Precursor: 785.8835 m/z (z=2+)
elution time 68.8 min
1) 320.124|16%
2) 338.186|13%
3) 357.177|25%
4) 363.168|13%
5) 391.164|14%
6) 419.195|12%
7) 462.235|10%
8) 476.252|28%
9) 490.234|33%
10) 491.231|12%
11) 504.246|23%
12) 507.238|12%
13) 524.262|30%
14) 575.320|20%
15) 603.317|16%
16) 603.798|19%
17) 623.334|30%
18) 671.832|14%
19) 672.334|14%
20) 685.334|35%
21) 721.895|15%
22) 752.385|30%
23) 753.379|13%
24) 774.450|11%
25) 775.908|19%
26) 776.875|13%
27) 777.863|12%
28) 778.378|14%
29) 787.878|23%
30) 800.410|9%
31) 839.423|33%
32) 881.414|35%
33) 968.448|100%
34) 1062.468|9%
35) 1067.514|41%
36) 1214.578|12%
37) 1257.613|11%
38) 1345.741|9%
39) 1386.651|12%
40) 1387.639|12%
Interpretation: IAGDFVSEEVWYR
Conf.: high
Chemical formula: C73H103N17O22; Theoretical neutral mass: 1569.7464 Da; Matched intensity: 60%; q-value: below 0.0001; Measured neutral mass: 1569.752 Da; Residues the ladder does not order: I1-A2, G3-D4, Y12-R13
Fragment ions: 338.186 -> y(2) +YR; 524.262 -> y(3) +W; 623.334 -> y(4) +V; 752.385 -> y(5) +E; 881.414 -> y(6) +E; 968.448 -> y(7) +S; 1067.514 -> y(8) +V; 1214.578 -> y(9) +F; 1386.651 -> y(11) +GD; 357.177 -> b(4); 504.246 -> b(5) +F; 603.317 -> b(6) +V; 507.238 -> y(3)-NH3; 672.334 -> b(7)-H2O; 476.252 -> a(5); 575.320 -> a(6); 776.875 -> p-H2O²⁺; 320.124 -> internal GDF; 391.164 -> internal AGDF; 419.195 -> internal GDFV

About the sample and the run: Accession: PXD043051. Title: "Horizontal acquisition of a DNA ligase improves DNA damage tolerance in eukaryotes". The biological source of the sample is Adineta vaga. Sample conditions: material: whole animal soluble protein extract. Digestion was done with trypsin. The measurements were made on timsTOF Pro.